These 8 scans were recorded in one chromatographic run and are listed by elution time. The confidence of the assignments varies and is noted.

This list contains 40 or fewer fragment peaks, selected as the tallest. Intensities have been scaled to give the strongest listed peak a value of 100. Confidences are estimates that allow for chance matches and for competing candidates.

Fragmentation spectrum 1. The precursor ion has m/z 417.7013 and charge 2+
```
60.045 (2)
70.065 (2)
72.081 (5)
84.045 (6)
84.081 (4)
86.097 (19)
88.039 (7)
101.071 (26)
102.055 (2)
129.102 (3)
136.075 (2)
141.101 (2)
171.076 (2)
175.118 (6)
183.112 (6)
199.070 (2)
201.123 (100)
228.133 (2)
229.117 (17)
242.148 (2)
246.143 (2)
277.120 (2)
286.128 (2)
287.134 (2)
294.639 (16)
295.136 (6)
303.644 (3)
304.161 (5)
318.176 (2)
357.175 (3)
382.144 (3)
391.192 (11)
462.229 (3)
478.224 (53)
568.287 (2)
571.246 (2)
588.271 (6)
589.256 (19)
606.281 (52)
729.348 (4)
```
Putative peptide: none found

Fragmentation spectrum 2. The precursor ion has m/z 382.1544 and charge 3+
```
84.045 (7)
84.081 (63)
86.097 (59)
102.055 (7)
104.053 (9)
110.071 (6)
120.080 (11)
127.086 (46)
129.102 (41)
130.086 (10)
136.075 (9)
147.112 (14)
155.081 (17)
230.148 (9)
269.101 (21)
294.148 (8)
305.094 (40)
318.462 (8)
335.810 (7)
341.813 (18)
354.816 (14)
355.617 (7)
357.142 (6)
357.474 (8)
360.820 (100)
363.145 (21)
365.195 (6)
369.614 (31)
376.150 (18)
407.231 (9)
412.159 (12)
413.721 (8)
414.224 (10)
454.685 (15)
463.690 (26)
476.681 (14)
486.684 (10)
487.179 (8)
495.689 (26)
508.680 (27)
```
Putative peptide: GPTEADELM[+15.9949]K with a calcium ion in place of two protons (+37.947 Da) (unlocalised)
Reliability: 40%
Lower-ranked matches: none in contention
Interpreted peaks:
360.820 → parent-CH4SO+++
84.081 → imm. K-NH3
86.097 → imm. L/I
127.086 → a2
129.102 → y1-H2O
463.690 → y8-CH4SO++
495.689 → y8++
363.145 → y9+++
376.150 → parent-H2O+++
155.081 → b2
147.112 → y1
486.684 → y8-H2O++
130.086 → y1-NH3
407.231 → y3
230.148 → y2-CH4SO
104.053 → imm. M
487.179 → y8-NH3++
294.148 → y2
84.045 → imm. E-H2O
102.055 → imm. E

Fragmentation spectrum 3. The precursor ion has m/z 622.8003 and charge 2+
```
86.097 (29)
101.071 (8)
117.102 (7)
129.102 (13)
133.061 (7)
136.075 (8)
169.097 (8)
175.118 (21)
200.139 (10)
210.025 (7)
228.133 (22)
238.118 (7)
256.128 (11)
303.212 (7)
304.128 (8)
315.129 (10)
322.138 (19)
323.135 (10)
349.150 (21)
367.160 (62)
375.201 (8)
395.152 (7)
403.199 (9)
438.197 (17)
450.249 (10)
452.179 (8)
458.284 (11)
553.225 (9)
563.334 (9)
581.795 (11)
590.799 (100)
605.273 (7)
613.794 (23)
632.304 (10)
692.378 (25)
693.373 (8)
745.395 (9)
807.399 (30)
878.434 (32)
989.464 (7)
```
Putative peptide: GPTE[-18.0106]ADELM[+15.9949]KR
Reliability: 90%
Lower-ranked matches: none in contention
Interpreted peaks:
590.799 → parent-CH4SO++
367.160 → b4
878.434 → y7
807.399 → y6
86.097 → imm. L/I
692.378 → y5
613.794 → parent-H2O++
228.133 → a3
349.150 → b4-H2O
175.118 → y1
438.197 → b5
256.128 → b3
450.249 → y3
553.225 → b6
563.334 → y4
989.464 → y8
303.212 → y2
238.118 → b3-H2O

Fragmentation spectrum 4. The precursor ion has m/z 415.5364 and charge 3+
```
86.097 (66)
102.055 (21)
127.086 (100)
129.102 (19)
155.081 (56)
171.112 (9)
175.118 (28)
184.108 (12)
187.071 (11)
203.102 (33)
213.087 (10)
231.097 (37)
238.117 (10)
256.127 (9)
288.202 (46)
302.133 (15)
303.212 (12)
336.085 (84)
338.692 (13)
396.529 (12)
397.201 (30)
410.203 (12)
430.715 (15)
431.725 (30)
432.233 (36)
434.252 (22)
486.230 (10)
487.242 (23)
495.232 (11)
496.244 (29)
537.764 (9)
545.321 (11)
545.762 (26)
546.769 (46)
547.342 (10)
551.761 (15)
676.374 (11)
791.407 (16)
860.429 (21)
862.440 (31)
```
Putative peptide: GPTEAD[-18.0106]ELM[+15.9949]KR
Reliability: 55%
Lower-ranked matches: GPTEADE[-18.0106]LM[+15.9949]KR (prob. 25%)
Interpreted peaks, taking the likeliest candidate:
127.086 → a2
86.097 → imm. L/I
155.081 → b2
432.233 → y3-H2O
175.118 → y1
545.762 → y9++
102.055 → imm. E
860.429 → y7
302.133 → int. TEA
430.715 → y7++
396.529 → y10+++
303.212 → y2
495.232 → y8++
545.321 → y4-H2O
486.230 → y8-H2O++
238.117 → b3-H2O
256.127 → b3

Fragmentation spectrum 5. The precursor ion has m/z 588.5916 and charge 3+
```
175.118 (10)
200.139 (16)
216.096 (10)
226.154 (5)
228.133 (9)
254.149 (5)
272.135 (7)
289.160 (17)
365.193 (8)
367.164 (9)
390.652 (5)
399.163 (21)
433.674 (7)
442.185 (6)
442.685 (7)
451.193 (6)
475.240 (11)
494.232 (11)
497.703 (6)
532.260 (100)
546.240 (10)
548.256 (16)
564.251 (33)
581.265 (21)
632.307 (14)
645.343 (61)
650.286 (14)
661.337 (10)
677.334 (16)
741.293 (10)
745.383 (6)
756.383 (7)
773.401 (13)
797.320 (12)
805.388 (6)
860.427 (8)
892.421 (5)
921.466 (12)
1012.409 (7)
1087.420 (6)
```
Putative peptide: no peptide assigned

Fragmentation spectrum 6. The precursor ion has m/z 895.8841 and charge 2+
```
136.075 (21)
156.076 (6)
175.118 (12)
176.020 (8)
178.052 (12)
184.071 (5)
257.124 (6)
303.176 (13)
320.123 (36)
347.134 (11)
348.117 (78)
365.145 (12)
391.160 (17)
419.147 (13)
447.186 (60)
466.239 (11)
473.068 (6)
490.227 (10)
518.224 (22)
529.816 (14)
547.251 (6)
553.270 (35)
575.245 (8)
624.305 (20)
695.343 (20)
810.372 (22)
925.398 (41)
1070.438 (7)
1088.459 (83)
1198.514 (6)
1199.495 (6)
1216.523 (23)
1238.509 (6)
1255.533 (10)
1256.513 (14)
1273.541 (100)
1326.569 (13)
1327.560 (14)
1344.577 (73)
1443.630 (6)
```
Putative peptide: no reliable match

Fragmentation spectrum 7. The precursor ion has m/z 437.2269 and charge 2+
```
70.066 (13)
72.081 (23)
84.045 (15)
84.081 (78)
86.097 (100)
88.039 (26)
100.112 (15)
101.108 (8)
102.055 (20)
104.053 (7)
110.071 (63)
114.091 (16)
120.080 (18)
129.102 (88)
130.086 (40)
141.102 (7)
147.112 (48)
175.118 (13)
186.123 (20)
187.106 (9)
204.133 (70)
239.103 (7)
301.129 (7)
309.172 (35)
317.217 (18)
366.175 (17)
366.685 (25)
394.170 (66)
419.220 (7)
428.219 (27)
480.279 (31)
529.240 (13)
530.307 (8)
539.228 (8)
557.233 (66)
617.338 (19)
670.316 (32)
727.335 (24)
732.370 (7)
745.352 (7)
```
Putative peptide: [+27.9949]-IDHYLGK
Reliability: 85%
Lower-ranked matches: none in contention
Interpreted peaks:
86.097 → imm. L/I
129.102 → y1-H2O
84.081 → imm. K-NH3
204.133 → y2
557.233 → b4
394.170 → b3
110.071 → imm. H
147.112 → y1
130.086 → y1-NH3
309.172 → y5++
670.316 → b5
480.279 → y4
428.219 → parent-H2O++
88.039 → imm. D
366.685 → y6++
727.335 → b6
186.123 → y2-H2O
617.338 → y5
317.217 → y3
366.175 → a3
114.091 → a1
529.240 → a4
187.106 → y2-NH3
539.228 → b4-H2O
101.108 → imm. K
301.129 → int. HY
239.103 → b2-H2O
732.370 → y6

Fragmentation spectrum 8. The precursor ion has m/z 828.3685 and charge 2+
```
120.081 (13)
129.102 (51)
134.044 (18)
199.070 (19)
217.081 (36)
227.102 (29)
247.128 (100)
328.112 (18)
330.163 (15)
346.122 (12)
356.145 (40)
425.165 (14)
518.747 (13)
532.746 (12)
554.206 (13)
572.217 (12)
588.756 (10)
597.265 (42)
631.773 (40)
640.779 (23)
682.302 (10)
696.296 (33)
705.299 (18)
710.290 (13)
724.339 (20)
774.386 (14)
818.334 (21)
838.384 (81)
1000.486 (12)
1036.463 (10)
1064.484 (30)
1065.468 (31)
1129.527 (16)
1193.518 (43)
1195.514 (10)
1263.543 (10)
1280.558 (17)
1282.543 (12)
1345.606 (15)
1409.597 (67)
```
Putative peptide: KP[+15.9949]GMFFNPEESELD
Reliability: 70%
Lower-ranked matches: KPGM[+15.9949]FFNPEESELD (prob. 25%)
Interpreted peaks, taking the likeliest candidate:
247.128 → y2
838.384 → b7
1409.597 → b12
1193.518 → b10
597.265 → b10++
631.773 → b11-H2O++
356.145 → int. PEE
217.081 → int. ES
696.296 → b12-H2O++
1064.484 → b9
227.102 → int. PE
640.779 → b11++
818.334 → y7
724.339 → b6
199.070 → int. ES-H2O
134.044 → y1
328.112 → int. EES-H2O
705.299 → b12++
1280.558 → b11
330.163 → int. SEL
710.290 → int. P[+15.9949]GMFFN
120.081 → imm. F
346.122 → int. EES
572.217 → int. PEESE
532.746 → b9++
588.756 → b10-NH3++
1263.543 → b11-NH3

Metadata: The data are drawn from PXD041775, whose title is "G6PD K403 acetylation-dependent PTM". Species of origin: Homo sapiens. Recorded for this sample: strain: HEK293T; material: immunoprecipitated Flag-tagged G6PD (gel band); extract: anti-Flag immunoprecipitation, in-gel tryptic digest. The protease used was trypsin. Instrument: Q Exactive (fragmentation by HCD).